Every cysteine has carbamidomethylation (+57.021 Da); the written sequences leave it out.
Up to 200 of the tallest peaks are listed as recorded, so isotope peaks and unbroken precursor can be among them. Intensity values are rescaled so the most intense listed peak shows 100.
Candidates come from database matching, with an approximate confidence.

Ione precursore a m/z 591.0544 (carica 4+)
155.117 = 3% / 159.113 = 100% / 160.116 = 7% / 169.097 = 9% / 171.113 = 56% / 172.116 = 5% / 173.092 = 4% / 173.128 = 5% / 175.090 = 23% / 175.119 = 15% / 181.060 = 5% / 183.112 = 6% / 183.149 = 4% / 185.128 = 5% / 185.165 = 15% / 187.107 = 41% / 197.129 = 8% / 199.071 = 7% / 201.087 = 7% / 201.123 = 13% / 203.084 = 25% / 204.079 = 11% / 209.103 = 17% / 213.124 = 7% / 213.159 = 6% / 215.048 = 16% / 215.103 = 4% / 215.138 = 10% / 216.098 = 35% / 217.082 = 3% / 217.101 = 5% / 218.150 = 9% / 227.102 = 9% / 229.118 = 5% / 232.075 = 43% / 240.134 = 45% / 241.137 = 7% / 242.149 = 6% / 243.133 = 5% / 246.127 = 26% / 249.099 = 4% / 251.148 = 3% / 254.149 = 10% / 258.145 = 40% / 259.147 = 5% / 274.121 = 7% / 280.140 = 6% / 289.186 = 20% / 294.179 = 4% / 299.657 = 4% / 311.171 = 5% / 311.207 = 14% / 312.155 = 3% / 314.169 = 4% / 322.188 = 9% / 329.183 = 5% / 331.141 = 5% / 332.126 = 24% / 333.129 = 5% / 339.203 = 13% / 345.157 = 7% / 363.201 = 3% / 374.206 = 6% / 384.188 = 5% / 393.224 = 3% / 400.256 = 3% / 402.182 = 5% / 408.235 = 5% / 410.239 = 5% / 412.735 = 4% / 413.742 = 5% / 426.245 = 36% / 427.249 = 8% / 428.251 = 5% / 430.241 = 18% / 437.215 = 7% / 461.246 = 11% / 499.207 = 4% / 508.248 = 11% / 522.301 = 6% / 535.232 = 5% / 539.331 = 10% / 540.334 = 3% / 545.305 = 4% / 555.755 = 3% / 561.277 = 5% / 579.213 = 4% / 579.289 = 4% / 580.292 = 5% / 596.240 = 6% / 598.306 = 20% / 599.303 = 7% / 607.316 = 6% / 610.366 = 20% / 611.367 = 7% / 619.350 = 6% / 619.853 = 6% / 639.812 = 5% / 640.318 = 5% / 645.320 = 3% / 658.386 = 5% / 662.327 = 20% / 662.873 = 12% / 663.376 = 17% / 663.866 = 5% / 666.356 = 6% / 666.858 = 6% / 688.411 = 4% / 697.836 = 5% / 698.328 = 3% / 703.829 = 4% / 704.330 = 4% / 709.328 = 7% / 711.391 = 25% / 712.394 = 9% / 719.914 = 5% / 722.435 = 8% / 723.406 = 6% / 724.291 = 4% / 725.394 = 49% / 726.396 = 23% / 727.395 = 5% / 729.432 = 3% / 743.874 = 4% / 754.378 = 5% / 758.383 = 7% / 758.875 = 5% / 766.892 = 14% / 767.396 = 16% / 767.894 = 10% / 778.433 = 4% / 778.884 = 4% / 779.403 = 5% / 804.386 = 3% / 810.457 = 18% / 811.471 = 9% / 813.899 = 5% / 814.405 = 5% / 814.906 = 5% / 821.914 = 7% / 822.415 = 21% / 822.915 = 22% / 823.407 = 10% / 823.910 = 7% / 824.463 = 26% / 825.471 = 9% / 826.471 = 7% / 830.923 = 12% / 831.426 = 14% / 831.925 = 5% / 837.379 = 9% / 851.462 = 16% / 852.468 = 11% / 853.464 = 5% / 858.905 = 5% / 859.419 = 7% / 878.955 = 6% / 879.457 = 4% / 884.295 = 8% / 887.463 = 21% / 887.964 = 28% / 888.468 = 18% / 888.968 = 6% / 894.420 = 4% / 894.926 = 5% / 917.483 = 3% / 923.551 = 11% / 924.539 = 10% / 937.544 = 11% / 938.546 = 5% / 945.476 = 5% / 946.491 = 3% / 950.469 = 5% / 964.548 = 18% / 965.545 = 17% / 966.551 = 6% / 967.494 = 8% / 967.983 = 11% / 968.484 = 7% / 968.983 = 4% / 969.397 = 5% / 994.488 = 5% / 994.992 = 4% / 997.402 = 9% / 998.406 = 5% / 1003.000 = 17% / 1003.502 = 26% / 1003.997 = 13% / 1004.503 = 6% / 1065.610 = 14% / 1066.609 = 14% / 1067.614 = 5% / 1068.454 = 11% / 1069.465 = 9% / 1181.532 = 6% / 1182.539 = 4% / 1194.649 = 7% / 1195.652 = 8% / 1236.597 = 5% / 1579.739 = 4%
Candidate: GLSVACLQSNHEGALVDAIHAAK
How sure: almost certain
Modifications: only the fixed ones
Chemical formula: C100H165N31O33S
Backbone bonds with an ion: 18 of 22
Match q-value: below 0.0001
Source protein: 3-dehydroquinate dehydratase (aroQ, Q5LRZ7)
Residues: 43-65
Taxon: Ruegeria pomeroyi
Measured neutral mass: 2360.188 Da
Labelled peaks: 218.150 (y2); 289.186 (y3); 426.245 (y4); 539.331 (y5); 610.366 (y6); 725.394 (y7); 363.201 (y7 2+); 824.463 (y8); 412.735 (y8 2+); 937.544 (y9); 1065.610 (y11); 1194.649 (y12); 666.356 (y13 2+); 766.892 (y15 2+); 830.923 (y16 2+); 887.463 (y17 2+); 645.320 (y18 3+); 1003.000 (y19 2+); 171.113 (b2); 258.145 (b3); 201.123 (y2-NH3); 408.235 (y4-H2O); 522.301 (y5-NH3); 758.383 (y15-NH3 2+); 821.914 (y16-H2O 2+); 822.415 (y16-NH3 2+); 878.955 (y17-NH3 2+); 994.488 (y19-NH3 2+); 240.134 (b3-H2O); 339.203 (b4-H2O); 410.239 (b5-H2O); 703.829 (b14-H2O 2+); 242.149 (int GAL); 280.140 (int HAA); 311.171 (int LQS-H2O); 322.188 (int AIH); 329.183 (int LQS); 331.141 (int VAC); 345.157 (int ACL); 393.224 (int AIHA); 402.182 (int CLQ); 437.215 (int DAIH); 172.116 (b2 13C); 241.137 (b3-H2O 13C); 259.147 (b3 13C); 427.249 (y4 13C); 428.251 (y4 13C2); 540.334 (y5 13C); 611.367 (y6 13C); 666.858 (y13 2+ 13C); 704.330 (b14-H2O 2+ 13C); 726.396 (y7 13C); 727.395 (y7 13C2); 767.396 (y15 2+ 13C); 767.894 (y15 2+ 13C2); 822.915 (y16-NH3 2+ 13C); 825.471 (y8 13C); 826.471 (y8 13C2); 831.426 (y16 2+ 13C); 831.925 (y16 2+ 13C2); 879.457 (y17-NH3 2+ 13C); 887.964 (y17 2+ 13C); 888.468 (y17 2+ 13C2); 888.968 (y17 2+ 13C3); 938.546 (y9 13C); 994.992 (y19-NH3 2+ 13C); 1003.502 (y19 2+ 13C); 1003.997 (y19 2+ 13C2); 1004.503 (y19 2+ 13C3); 1066.609 (y11 13C); 1067.614 (y11 13C2); 1195.652 (y12 13C)

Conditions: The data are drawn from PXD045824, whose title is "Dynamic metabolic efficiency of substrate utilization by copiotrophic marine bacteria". Species listed for the study: Alteromonas macleodii and Ruegeria pomeroyi DSS-3. Experimental condition: strain: DSS-3; material: cells; medium: acetate. Proteolysis was carried out with trypsin. MS/MS acquired on Orbitrap Fusion.